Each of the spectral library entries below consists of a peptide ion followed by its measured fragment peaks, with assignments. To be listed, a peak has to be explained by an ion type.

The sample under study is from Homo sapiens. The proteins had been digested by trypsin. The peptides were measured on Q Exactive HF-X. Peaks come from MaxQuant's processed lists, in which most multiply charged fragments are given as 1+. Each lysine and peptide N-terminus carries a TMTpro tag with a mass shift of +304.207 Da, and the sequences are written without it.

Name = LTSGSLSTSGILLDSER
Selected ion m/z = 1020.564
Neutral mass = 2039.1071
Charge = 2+
# peak_mz;RA;Ion
158.09;36;y1-NH3
175.12;357;y1
304.16;36;y2
305.21;223;cleaved tag
390.30;169;a1
391.19;497;y3
418.30;265;b1
489.20;35;y4-NH3
506.22;47;y4
519.35;63;b2
663.40;51;b4
732.39;42;y6
750.43;61;b5
863.52;53;b6
902.50;41;y8
1090.58;47;y10
1177.61;75;y11
1195.65;34;b10
1290.69;34;y12
1308.73;47;b11
1434.75;76;y14
1521.78;93;y15
1622.83;211;y16
2040.12;999;p
$$$$
Posterior probability: 0.99

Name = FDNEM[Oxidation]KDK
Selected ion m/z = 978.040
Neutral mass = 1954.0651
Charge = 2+
# peak_mz;RA;Ion
305.21;521;cleaved tag
424.29;256;a1
451.32;999;y1
452.28;321;b1
566.35;240;y2
567.31;709;b2
662.89;180;y6-CH4SO++
681.35;212;b3
694.89;76;y6++
782.40;242;a4
810.40;448;b4
893.43;102;b5-CH4SO
969.04;95;p-H2O++
998.65;229;y3
1081.69;444;y4-CH4SO
1210.73;85;y5-CH4SO
1324.77;330;y6-CH4SO
1325.74;173;b6-CH4SO
1439.80;231;y7-CH4SO
1440.76;836;b7-CH4SO
1504.77;249;b7
$$$$
Posterior probability: 0.99

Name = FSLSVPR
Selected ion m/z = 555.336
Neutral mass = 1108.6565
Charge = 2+
# peak_mz;RA;Ion
112.09;154;R-NH3 immonium
120.08;360;F immonium
158.09;193;y1-NH3
175.12;548;y1
255.15;756;y2-NH3
270.14;81;SLS-H2O internal
272.17;699;y2
288.16;55;SLS internal
305.21;313;cleaved tag
371.24;89;y3
424.29;70;a1
452.28;175;b1
458.27;85;y4
539.32;170;b2
571.36;57;y5
652.40;218;b3
658.39;138;y6
721.42;302;b4-H2O
739.43;495;b4
810.51;64;a5
820.49;120;b5-H2O
838.50;104;b5
1109.67;999;p
$$$$
Posterior probability: 0.99

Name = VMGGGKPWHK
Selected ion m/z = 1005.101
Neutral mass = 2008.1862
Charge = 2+
# peak_mz;RA;Ion
110.07;61;H immonium
305.21;343;cleaved tag
376.29;175;a1
404.28;425;b1
451.32;436;y1
535.32;131;b2
569.85;49;b6++
588.38;451;y2
592.35;41;b3
706.39;66;b5
737.94;35;y8++
774.46;69;y3
871.51;999;y4
1110.70;215;a6
1138.69;530;b6
1303.82;36;y5
1360.84;60;y6
1393.83;116;a8
1417.86;59;y7
1421.82;163;b8
1474.88;131;y8
1530.89;145;a9
1558.88;199;b9
1605.92;295;y9
$$$$
Posterior probability: 0.99

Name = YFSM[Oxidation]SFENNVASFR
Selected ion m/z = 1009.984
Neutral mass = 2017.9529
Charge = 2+
# peak_mz;RA;Ion
120.08;231;F immonium
136.08;809;Y immonium
175.12;472;y1
305.21;999;cleaved tag
440.28;712;a1
468.28;661;b1
587.35;170;a2
615.35;275;b2
702.38;216;b3
807.41;469;y7
936.45;226;b5
1083.52;382;b6
1170.55;321;y10
1253.59;251;y11-CH4SO
1340.62;397;y12-CH4SO
1487.69;546;y13-CH4SO
1826.83;254;b13-H2O
$$$$
Posterior probability: 0.99